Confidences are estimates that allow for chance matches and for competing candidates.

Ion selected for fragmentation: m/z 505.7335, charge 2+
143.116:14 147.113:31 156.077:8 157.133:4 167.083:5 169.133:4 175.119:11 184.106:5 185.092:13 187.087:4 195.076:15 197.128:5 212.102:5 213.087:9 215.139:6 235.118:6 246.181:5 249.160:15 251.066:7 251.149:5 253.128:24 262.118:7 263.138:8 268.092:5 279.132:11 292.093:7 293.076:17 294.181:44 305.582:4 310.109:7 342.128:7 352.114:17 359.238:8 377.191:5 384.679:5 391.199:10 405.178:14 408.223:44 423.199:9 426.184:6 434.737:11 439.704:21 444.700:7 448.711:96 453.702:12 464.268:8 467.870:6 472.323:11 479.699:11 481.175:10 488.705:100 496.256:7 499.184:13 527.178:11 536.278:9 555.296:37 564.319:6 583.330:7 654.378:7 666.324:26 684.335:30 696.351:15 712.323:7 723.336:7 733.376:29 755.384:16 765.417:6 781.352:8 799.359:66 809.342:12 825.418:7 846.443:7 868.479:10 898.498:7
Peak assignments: y1 at 147.113; a2 at 184.106; int(PD-CO) at 185.092; b2-NH3 at 195.076; b2 at 212.102; int(PD) at 213.087; int(FN) at 262.118; y2 at 294.181; int(PDE) at 342.128; y3-NH3 at 391.199; y3 at 408.223; y7-H2O++ at 439.704; y7++ at 448.711; y4 at 555.296; y5-H2O at 666.324; y5 at 684.335; y6-H2O at 781.352; y6 at 799.359
Plausible peptides:
  NPDEFNFK: almost certain, 99%
Modifications: none | Theoretical neutral mass: 1009.4505 Da | Protein match: Probable U3 small nucleolar RNA-associated protein 11 (At3g60360, Q9M223) | Location: 59-66 | Precursor neutral mass: 1009.452 Da | Order taken from the database: none

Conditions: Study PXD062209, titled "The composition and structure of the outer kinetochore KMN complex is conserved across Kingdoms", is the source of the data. Sample: Arabidopsis thaliana. Enzyme used for proteolysis: trypsin. Data were collected on Q Exactive.